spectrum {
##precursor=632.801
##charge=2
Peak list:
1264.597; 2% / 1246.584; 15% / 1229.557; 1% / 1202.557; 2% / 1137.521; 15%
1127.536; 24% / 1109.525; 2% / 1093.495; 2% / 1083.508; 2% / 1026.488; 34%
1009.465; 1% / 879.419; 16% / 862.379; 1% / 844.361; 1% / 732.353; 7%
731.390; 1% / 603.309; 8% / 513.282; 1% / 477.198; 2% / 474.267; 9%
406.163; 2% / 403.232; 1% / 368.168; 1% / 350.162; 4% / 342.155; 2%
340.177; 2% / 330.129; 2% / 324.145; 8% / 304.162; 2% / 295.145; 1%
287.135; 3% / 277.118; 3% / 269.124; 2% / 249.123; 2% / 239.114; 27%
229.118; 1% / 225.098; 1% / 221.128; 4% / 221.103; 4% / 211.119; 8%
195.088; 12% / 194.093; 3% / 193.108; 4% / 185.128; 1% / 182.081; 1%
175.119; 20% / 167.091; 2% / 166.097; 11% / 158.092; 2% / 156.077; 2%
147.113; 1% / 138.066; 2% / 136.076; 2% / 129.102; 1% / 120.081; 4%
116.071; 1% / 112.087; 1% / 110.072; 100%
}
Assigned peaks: 175.119 (y1) | 304.162 (y2) | 403.232 (y3) | 474.267 (y4) | 603.309 (y5) | 732.353 (y6) | 879.419 (y7) | 1026.488 (y8) | 1127.536 (y9) | 239.114 (b2) | 862.379 (b7) | 158.092 (y1-NH3) | 287.135 (y2-NH3) | 1009.465 (y8-NH3) | 1109.525 (y9-H2O) | 221.103 (b2-H2O) | 368.168 (b3-H2O) | 844.361 (b7-H2O) | 211.119 (a2) | 1264.597 (parent) | 221.128 (int(TF-CO)) | 229.118 (int(VE)) | 249.123 (int(TF)) | 277.118 (int(FE)) | 295.145 (int(FF)) | 330.129 (int(EEA)) | 406.163 (int(FEE)) | 477.198 (int(FEEA)) | 110.072 (immonium H) | 112.087 (immonium R-NH3) | 120.081 (immonium F)
Candidate: HTFFEEAVER
Estimated probability: 99%
Mods: none
Calculated mass: 1263.5884 Da
Bonds covered: 9 of 9
Source protein: Pentatricopeptide repeat-containing protein 2, mitochondrial-like (LOC118265653, A0A2H1VPG8)
Taxon: Spodoptera frugiperda
Residues whose order the peaks leave open: none

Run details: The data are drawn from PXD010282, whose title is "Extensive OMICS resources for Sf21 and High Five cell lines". The study covers Spodoptera frugiperda and Trichoplusia ni. Sample details: strain: Sf21; material: cells; extract: tryptic peptides, high pH reversed-phase prefractionated; method: MaxQuant Andromeda peak list, HCD FTMS. The peptides come from proteins digested with trypsin. The peak lists were processed by MaxQuant, which moves fragments of known charge to their 1+ m/z.